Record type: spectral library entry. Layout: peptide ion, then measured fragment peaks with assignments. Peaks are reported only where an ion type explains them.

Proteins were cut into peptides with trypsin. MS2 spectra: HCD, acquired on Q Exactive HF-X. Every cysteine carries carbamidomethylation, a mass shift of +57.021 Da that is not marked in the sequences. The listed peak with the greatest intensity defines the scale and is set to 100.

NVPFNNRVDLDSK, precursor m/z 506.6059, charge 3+
Peak: 120.082 / 4 "Imm-F"
Peak: 129.104 / 41 "y1-18"
Peak: 130.088 / 19 "y1-17"
Peak: 147.115 / 33 "y1"
Peak: 186.126 / 100 "a2"
Peak: 214.122 / 17 "b2"
Peak: 216.138 / 6 "y2-18"
Peak: 234.148 / 46 "y2"
Peak: 435.565 / 10 "y11(3+)"
Peak: 462.259 / 6 "y4"
Peak: 604.316 / 10 "y10(2+)"
Peak: 643.838 / 5 "y11-18(2+)"
Peak: 644.337 / 6 "y11-18(2+) M+1"
Peak: 652.843 / 60 "y11(2+)"
Peak: 1060.546 / 4 "y9"
P(correct): 90%